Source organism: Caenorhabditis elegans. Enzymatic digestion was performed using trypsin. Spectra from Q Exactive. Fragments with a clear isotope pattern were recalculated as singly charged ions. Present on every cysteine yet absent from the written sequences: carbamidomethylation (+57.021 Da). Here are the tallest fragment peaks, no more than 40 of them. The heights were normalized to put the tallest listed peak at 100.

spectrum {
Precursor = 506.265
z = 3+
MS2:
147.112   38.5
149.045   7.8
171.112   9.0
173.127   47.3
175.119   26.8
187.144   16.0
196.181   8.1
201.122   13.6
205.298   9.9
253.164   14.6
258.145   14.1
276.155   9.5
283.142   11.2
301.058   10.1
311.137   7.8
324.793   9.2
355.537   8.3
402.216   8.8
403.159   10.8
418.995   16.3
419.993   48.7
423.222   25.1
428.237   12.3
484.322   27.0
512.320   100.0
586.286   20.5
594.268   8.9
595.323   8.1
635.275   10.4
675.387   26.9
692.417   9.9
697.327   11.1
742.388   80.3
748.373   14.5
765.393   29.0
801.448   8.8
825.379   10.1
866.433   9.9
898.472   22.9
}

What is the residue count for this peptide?
The peptide has 11 residues.

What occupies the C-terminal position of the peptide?
K = lysine.

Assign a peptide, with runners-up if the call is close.
LRLEYQQYFEK
Est. probability: 99%

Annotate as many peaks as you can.
147.11 (y1), 253.16 (b2-NH3), 258.15 (y2-H2O), 276.16 (y2), 423.22 (y3), 484.32 (a4), 512.32 (b4), 586.29 (y4), 675.39 (b5), 697.33 (y5-NH3), 825.38 (y6-NH3)

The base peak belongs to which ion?
m/z 512.320 is labelled b4, which refers to the first 4 residues (LRLE), charge 1+.

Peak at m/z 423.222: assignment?
The peak at m/z 423.222 is the ion y3, which here means the last 3 residues (FEK), charge 1+.

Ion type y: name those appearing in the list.
y1, y2, y3 and y4.